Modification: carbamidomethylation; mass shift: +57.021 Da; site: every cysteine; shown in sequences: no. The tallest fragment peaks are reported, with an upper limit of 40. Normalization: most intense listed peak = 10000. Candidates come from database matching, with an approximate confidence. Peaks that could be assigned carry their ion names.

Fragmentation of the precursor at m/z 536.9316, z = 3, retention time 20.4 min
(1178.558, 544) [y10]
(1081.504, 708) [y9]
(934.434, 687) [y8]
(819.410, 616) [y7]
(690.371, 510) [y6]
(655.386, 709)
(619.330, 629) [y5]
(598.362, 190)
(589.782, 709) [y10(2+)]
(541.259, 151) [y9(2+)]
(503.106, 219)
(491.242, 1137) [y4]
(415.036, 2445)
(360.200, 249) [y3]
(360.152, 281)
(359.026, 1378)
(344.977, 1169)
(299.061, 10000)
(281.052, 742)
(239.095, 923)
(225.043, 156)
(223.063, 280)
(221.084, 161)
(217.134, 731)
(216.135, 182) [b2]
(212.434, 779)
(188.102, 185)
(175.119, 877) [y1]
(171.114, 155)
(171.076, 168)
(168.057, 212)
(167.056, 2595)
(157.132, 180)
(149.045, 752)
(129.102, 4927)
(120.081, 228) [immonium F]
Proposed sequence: SKNTPFDEAKMQGR (prob. 98%)
Chemical formula: C67H109N21O23S | Calculated monoisotopic mass: 1607.7726 Da | Mass error: +0.2 ppm | Intensity explained: 20%

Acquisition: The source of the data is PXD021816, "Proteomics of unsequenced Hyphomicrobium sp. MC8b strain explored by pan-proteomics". organism=Hyphomicrobium sp. MC8b. Conditions of this sample: strain: MC8b; material: cells; medium: mineral minimal medium; time: exponential phase; genome: PRJEB40967. The enzyme used for digestion was trypsin. Spectra were acquired on Q Exactive HF.